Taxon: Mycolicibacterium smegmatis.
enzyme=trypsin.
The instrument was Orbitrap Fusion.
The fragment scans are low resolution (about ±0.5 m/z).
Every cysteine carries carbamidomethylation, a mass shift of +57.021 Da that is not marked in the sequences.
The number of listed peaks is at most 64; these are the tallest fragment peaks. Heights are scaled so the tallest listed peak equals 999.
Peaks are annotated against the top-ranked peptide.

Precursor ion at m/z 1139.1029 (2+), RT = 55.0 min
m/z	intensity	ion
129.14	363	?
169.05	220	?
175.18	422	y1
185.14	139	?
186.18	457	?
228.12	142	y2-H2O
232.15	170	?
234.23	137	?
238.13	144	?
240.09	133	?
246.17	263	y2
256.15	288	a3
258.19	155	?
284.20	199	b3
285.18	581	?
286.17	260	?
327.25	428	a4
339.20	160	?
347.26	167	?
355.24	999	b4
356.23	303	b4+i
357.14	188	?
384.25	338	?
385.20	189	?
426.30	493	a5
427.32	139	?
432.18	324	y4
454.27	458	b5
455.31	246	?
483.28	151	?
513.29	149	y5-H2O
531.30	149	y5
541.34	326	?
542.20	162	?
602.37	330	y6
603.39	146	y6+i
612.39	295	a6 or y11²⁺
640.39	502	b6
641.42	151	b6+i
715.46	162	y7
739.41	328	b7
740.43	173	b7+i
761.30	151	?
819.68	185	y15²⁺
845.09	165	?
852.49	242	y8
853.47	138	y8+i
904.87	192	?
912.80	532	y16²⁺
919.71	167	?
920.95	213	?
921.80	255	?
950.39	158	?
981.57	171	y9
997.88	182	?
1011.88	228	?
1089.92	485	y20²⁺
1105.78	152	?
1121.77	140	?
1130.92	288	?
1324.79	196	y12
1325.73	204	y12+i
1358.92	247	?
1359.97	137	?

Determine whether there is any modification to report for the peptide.
No modification to report.

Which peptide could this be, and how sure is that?
VPSAVWVVDTNKEHIAVGEAR
Match probability: 0.99

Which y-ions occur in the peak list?
y1, y2, y4, y5, y6, y7, y8, y9, y12, y15, y16 and y20.

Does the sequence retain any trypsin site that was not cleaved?
1, on the C-terminal side of K12.

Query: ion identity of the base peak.
The peak at m/z 355.24 belongs to b4, i.e. the first 4 residues (VPSA), charge 1+.